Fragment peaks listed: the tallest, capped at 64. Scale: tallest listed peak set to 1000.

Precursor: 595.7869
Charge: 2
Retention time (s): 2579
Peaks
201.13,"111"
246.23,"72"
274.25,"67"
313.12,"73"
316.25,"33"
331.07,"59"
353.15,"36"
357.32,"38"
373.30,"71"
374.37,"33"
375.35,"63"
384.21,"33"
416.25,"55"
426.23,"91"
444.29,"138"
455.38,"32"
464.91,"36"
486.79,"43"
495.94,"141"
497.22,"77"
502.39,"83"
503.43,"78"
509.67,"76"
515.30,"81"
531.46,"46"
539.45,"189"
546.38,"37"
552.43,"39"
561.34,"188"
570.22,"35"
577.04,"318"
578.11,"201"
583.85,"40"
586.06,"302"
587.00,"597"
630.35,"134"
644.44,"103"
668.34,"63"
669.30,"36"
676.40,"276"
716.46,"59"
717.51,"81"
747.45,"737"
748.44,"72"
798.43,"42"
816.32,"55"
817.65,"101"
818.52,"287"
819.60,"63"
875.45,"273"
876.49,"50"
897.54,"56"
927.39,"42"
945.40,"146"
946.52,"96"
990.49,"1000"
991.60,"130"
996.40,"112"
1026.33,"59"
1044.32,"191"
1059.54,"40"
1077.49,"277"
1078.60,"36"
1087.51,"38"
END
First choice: ISDGAADWEVK
Probability correct: 0.99
Alternative assignments: n/a
Modifications: none
Chemical formula: C52H79N13O19
Mass error: -1.9 ppm
Precursor neutral mass: 1189.559 Da
Fragment ions: 201.13 b2 | 246.23 y2 | 316.25 b3 | 357.32 y3-H2O | 373.30 b4 | 375.35 y3 | 416.25 a5 | 426.23 b5-H2O | 444.29 b5 | 495.94 y9++ | 497.22 b6-H2O | 515.30 b6 | 539.45 y10++ | 561.34 y4 | 587.00 p-H2O++ | 630.35 b7 | 676.40 y5 | 747.45 y6 | 748.44 y6 isotope | 798.43 b8-H2O | 816.32 b8 | 818.52 y7 | 819.60 y7 isotope | 875.45 y8 | 876.49 y8 isotope | 927.39 b9-H2O | 945.40 b9 | 946.52 b9 isotope | 990.49 y9 | 991.60 y9 isotope | 1059.54 y10-H2O | 1077.49 y10 | 1078.60 y10 isotope

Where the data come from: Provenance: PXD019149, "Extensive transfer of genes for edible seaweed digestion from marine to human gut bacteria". In terms of species, the sample is from Bacteroides thetaiotaomicron. Sample details: strain: 3731. Peptides were produced with trypsin as the protease. Instrument: LTQ Orbitrap Classic, CID. Fragment m/z values are accurate only to about 0.5.